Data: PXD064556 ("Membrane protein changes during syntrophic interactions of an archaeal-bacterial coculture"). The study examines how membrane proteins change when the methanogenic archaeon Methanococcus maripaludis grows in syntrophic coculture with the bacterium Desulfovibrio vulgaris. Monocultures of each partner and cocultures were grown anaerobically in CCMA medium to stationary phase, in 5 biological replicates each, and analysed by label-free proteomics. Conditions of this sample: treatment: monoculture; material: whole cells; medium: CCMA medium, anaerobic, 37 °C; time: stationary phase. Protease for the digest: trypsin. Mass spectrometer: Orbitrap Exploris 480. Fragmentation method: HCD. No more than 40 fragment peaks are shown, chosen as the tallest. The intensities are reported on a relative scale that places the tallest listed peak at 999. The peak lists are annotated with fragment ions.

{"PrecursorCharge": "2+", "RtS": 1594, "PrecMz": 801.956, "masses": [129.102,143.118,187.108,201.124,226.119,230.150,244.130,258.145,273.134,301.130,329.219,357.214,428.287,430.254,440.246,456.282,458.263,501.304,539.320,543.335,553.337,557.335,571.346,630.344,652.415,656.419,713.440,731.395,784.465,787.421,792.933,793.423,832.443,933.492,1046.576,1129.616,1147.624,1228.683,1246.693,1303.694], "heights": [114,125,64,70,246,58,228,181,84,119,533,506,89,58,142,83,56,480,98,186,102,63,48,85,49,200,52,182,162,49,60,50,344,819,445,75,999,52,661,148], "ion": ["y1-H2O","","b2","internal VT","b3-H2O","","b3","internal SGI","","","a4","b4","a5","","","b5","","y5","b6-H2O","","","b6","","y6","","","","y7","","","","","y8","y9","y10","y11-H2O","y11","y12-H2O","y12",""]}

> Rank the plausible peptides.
{"VSGIVTLTTTEPTGVK": 0.99}

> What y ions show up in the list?
y5, y6, y7, y8, y9, y10, y11 and y12.

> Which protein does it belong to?
Translation initiation factor 2 subunit alpha (aIF2 alpha, Q6LWK2, Methanococcus maripaludis), residues 178 to 193.

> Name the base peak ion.
The peak at m/z 1147.624 belongs to y11, i.e. the last 11 residues (TLTTTEPTGVK), charge 1+.

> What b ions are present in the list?
b2, b3, b4, b5 and b6.